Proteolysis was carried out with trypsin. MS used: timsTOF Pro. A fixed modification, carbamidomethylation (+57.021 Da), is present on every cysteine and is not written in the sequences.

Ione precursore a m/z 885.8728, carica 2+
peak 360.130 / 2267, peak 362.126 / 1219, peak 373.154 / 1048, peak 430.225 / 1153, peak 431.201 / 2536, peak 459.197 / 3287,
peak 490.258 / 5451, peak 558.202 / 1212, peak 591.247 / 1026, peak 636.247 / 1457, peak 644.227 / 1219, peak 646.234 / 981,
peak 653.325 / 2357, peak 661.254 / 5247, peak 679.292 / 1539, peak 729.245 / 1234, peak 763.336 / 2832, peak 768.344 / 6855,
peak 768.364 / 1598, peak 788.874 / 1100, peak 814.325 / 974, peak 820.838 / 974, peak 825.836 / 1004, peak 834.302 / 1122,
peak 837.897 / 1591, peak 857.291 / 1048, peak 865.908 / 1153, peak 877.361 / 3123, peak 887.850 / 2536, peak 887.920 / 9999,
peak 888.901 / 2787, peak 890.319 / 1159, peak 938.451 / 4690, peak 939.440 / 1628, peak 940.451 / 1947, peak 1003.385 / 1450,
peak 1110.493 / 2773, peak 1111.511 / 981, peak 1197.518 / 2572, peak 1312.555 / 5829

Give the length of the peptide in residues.
16 residues in total.

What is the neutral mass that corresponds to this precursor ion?
Mass (neutral) 1769.731 Da, computed as (m/z − 1.00728) × 2.

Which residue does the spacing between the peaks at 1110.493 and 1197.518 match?
The gap is 87.025, which matches serine (S), residue mass 87.032.

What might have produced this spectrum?
NMNVN[Deamidated]SGDGIDYSQQK
ID confidence: very strong, 99%

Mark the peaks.
768.344 -> y6, 1312.555 -> y12, 490.258 -> y4, 661.254 -> b6, 938.451 -> y8, 459.197 -> b4, 877.361 -> prec-17(2+), 763.336 -> y14(2+), 1110.493 -> y10, 1197.518 -> y11, 431.201 -> a4, 653.325 -> y5, 360.130 -> b3, 644.227 -> b6-17, 890.319 -> b9

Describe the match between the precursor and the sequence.
Theory gives m/z 885.8836; the error is then -12.2 ppm.

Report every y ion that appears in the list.
y4, y5, y6, y8, y10, y11, y12 and y14.

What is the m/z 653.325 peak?
m/z 653.325 corresponds to y5, i.e. the last 5 residues (YSQQK), charge 1+.

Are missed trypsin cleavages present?
Zero.